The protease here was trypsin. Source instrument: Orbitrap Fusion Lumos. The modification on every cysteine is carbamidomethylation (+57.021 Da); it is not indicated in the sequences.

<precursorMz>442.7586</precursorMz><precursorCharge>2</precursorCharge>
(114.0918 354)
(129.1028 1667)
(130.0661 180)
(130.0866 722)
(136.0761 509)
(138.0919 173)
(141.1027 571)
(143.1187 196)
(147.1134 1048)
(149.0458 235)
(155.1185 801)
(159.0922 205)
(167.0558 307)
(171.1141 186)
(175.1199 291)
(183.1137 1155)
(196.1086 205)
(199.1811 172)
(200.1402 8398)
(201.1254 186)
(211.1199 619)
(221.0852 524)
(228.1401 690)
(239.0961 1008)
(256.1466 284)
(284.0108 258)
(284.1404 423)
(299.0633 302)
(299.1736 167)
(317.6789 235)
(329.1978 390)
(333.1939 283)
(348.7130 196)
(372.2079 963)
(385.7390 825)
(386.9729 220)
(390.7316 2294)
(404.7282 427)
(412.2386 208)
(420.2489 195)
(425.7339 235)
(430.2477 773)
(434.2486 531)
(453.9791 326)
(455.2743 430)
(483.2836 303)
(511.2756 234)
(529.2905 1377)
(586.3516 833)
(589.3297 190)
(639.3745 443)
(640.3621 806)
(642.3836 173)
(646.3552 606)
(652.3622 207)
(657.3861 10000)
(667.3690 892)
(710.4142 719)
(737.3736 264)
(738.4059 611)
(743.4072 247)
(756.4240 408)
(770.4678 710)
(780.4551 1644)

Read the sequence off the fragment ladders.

Precursor (2+) at m/z 442.7586: neutral mass 883.503 Da.

y-ion series, C-terminus onward, starting at 19.018 (water plus a proton):
y1 147.1134: +128.0956 = K
y2 333.1939: +186.0805 = W
y3 430.2477: +97.0538 = P
y4 586.3516: +156.1039 = R
y5 657.3861: +71.0345 = A
y6 770.4678: +113.0817 = L/I
Step from the final y ion to the whole peptide (MH+): 114.04 = N

Reading the b ions from the N-terminus, with a proton (1.007) as the start:
b 299.1736: +298.1663 = an open gap
b 455.2743: +156.1007 = R
b 738.4059: +283.1316 = a gap consistent with P + W
Step from the final b ion to the whole peptide (MH+ - H2O): 128.09 = K

Matched peptide: NIARPWK. Calculated mass: 883.503 Da. These steps cannot tell L from I.

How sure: 99%
Fragment ions: 129.10 y1-H2O; 130.09 y1-NH3; 147.11 y1; 159.09 imm(W); 200.14 a2; 228.14 b4 2+; 256.15 int PW-CO; 284.14 int PW; 299.17 b3; 329.20 y5 2+; 333.19 y2; 385.74 y6 2+; 412.24 y3-H2O; 430.25 y3; 434.25 precursor-NH3 2+; 455.27 b4; 586.35 y4; 640.36 y5-NH3; 657.39 y5; 710.41 a6; 738.41 b6; 770.47 y6